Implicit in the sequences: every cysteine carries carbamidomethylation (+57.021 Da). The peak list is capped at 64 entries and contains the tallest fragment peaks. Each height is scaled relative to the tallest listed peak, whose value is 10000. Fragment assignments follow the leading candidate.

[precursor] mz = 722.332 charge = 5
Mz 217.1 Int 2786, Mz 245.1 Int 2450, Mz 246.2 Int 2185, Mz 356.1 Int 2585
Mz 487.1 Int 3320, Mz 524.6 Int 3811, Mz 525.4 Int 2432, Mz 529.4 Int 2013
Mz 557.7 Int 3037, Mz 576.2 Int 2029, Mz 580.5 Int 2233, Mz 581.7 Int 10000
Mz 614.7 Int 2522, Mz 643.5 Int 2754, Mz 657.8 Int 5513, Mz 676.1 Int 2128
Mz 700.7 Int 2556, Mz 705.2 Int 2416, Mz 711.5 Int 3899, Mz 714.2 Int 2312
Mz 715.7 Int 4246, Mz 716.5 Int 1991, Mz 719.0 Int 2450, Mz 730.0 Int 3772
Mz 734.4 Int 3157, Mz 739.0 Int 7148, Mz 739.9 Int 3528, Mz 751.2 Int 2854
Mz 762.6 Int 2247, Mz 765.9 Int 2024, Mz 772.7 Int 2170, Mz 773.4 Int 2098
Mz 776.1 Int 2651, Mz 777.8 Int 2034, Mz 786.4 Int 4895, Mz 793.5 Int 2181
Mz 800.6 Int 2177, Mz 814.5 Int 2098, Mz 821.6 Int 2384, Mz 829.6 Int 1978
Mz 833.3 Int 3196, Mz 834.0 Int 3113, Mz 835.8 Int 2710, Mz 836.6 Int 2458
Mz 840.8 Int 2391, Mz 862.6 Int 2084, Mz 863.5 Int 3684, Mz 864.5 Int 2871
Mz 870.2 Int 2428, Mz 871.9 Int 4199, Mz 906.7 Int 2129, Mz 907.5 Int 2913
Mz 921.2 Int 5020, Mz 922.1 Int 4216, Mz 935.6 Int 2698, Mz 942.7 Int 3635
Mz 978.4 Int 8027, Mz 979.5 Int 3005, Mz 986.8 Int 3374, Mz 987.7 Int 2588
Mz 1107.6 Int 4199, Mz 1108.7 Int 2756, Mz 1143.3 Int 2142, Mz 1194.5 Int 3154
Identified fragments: 246.2 = y2, 557.7 = b16(3+), 581.7 = b17(3+), 614.7 = b18(3+), 700.7 = b20(3+), 719.0 = p-H2O(5+), 730.0 = b14(2+), 734.4 = y6, 739.0 = b21(3+), 786.4 = b15(2+), 862.6 = b17-H2O(2+), 863.5 = y7, 871.9 = b17(2+), 921.2 = b18(2+), 978.4 = y8, 979.5 = y8 iso1, 1107.6 = b21(2+), 1143.3 = b22(2+), 1194.5 = y10
First choice: LKCGSGPVHISGQHLVAVEEDAESEDEDEEDVK
Probability correct: 99%
PTMs: only the fixed ones; Monoisotopic mass: 3606.6268 Da; Bond coverage: 13 of 32; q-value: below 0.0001; Protein match: Nucleophosmin (Npm1, Q61937); Residues: 102-134; Observed mass: 3606.624 Da; Order taken from the database: L1-H14, S24-E25, D28-D31, V32-K33

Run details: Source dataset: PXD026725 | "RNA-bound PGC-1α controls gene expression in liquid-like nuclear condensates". This one is from Mus musculus. Protease for the digest: trypsin. Fragment tolerance: 0.5 m/z.